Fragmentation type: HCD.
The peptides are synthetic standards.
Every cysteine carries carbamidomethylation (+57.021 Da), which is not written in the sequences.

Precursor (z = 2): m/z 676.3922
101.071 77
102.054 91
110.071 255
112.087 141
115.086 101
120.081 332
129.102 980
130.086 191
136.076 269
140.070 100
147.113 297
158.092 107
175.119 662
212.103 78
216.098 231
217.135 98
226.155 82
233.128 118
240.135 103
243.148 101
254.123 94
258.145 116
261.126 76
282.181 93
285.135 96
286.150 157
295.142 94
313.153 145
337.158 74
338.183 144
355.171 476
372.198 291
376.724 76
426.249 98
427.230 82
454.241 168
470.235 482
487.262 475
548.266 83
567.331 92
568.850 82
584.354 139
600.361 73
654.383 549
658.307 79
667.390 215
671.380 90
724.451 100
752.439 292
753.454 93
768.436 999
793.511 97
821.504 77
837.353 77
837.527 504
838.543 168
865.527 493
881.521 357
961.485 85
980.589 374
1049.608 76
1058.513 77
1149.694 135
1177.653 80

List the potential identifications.
TNRVLPAIPSQR
Confidence in the match: firm, 99%

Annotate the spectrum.
y1 175.119, y4 487.262, y6 671.380, y7 768.436, y8 881.521, y9 980.589, y10(2+) 568.850, b2 216.098, b3 372.198, b5 584.354, b7 752.439, b7(2+) 376.724, b8 865.527, b10 1049.608, y1-17 158.092, y2-17 286.150, y4-17 470.235, b3-17 355.171, b4-17 454.241, b5-17 567.331, a7 724.451, a8 837.527, precursor-18(2+) 667.390, LPA internal 282.181, PSQ-18 internal 295.142, PSQ internal 313.153, imm Q 101.071, imm R-17 112.087

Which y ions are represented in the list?
y1, y4, y6, y7, y8, y9 and y10.

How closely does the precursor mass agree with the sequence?
The expected m/z is 676.3939, making the error -2.5 ppm.

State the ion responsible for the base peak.
You are looking at y7 at m/z 768.436, which corresponds to the last 7 residues (PAIPSQR), charge 1+.